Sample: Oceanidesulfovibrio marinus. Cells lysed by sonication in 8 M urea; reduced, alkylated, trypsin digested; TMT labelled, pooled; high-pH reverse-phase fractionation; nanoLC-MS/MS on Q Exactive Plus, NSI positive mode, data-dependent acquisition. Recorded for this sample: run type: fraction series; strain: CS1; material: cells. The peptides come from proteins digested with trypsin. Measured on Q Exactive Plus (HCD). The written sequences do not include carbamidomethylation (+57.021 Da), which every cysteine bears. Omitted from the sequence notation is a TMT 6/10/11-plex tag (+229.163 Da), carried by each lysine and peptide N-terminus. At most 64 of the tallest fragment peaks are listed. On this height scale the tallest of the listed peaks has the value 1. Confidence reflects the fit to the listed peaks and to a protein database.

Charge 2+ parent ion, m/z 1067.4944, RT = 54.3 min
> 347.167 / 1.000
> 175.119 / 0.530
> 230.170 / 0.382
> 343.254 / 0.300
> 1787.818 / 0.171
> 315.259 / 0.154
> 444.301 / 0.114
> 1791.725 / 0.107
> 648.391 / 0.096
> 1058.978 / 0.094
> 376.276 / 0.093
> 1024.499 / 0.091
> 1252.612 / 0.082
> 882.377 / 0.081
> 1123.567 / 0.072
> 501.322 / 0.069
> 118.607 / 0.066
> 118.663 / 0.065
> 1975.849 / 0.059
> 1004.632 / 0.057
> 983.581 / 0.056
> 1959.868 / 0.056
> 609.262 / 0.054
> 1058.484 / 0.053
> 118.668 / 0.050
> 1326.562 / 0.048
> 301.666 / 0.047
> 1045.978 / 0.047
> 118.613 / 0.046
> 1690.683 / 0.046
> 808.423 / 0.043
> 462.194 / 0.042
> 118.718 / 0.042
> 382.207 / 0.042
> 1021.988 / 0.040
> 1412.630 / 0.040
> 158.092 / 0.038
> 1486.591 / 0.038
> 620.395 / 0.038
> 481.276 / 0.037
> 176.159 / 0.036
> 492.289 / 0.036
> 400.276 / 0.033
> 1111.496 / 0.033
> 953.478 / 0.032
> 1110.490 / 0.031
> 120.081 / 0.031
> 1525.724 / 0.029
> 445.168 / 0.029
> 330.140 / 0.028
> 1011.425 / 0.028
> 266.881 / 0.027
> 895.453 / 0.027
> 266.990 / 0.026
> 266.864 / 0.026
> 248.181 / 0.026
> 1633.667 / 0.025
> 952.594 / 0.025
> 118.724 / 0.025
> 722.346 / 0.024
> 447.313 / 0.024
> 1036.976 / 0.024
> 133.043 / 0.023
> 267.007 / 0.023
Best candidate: LTGFCSEVECIFDGDR, 0.99
PTMs: only the fixed ones | Elemental formula: C88[13C]4H141N22[15N]O31S2 | Monoisotopic mass: 2132.9710 Da | Mass error: +1.5 ppm | Share of listed intensity explained: 79% | Cleavages seen: 14 of 15 | Protein match: DNA primase (dnaG, A0A6P1ZJV9) | Protein positions: 297-312
Marked peaks: 120.08 -> immonium F, 133.04 -> immonium C(cam), 158.09 -> y1-NH3, 175.12 -> y1, 230.17 -> whole tag, 315.26 -> a1, 330.14 -> y3-NH3, 343.25 -> b1, 347.17 -> y3, 444.30 -> b2, 445.17 -> y4-NH3, 462.19 -> y4, 501.32 -> b3, 609.26 -> y5, 620.40 -> a4, 648.39 -> b4, 722.35 -> y6, 808.42 -> b5, 882.38 -> y7, 895.45 -> b6, 1011.43 -> y8, 1024.50 -> b7, 1058.48 -> p-H2O++, 1058.98 -> p-NH3++, 1110.49 -> y9, 1111.50 -> y9 isotope, 1123.57 -> b8, 1252.61 -> b9, 1326.56 -> y11, 1412.63 -> b10, 1486.59 -> y12, 1525.72 -> b11, 1633.67 -> y13, 1690.68 -> y14, 1787.82 -> b13, 1791.73 -> y15, 1959.87 -> b15